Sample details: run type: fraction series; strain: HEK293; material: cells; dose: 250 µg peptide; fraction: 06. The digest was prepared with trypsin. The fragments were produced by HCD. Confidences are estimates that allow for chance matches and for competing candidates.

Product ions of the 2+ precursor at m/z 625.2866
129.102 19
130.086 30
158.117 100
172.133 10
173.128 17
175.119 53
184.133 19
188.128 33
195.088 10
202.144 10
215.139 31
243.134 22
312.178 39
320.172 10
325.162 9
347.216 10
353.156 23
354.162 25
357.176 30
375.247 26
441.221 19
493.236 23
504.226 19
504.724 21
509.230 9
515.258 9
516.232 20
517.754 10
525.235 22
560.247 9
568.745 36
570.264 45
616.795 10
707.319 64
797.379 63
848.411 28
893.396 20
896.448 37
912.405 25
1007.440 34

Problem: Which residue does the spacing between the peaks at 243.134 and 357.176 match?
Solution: Observed difference: 114.042. Matching residue: asparagine (N). Residue mass: 114.043.

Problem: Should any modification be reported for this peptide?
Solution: Yes, namely deamidation on Q2.

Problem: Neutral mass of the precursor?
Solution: 1248.559 Da = 2 × (m/z − 1.00728).

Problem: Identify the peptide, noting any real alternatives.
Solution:
1) IQ[+0.9840]NWHEEHR (very strong, 99%)

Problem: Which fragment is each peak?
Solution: 175.119 -> y1; 215.139 -> a2; 243.134 -> b2; 312.178 -> y2; 354.162 -> y5++; 357.176 -> b3; 441.221 -> y3; 504.226 -> y7++; 504.724 -> y7++ M+1; 525.235 -> b4-H2O; 568.745 -> y8++; 570.264 -> y4; 707.319 -> y5; 893.396 -> y6; 1007.440 -> y7

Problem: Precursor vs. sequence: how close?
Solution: The expected m/z is 625.2891, making the error -3.9 ppm.